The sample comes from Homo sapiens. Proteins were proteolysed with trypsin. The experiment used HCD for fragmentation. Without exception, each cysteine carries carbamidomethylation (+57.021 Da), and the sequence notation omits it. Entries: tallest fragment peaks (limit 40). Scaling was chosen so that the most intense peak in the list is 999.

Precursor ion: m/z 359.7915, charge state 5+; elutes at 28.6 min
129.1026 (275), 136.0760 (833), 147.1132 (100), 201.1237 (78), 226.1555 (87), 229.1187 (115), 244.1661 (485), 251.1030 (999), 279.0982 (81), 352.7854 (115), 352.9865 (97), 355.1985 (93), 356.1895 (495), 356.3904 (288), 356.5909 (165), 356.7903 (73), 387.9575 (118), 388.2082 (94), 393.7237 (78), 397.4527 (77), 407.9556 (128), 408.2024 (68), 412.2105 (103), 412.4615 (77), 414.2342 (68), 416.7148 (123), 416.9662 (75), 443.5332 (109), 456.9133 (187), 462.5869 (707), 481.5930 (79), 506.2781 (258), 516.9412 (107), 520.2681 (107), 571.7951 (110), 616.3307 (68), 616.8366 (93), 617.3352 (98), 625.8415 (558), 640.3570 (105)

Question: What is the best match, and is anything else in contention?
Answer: LDYYTKPQGLDKEPK
Confidence: 0.99
Also possible: none

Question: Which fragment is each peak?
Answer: [(147.1132, "y1"), (244.1661, "y2"), (616.3307, "y5"), (393.7237, "y7++"), (506.2781, "y9++"), (414.2342, "y11+++"), (229.1187, "b2"), (129.1026, "y1-H2O"), (226.1555, "y2-H2O"), (355.1985, "y3-H2O"), (201.1237, "a2"), (356.1895, "precursor-H2O^5"), (356.3904, "precursor-NH3^5"), (136.0760, "Imm-Y"), (356.5909, "precursor-NH3^5 13C"), (356.7903, "precursor-NH3^5 13C2")]

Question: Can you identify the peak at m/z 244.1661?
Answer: The ion at m/z 244.1661 is y2, corresponding to the last 2 residues (PK), charge 1+.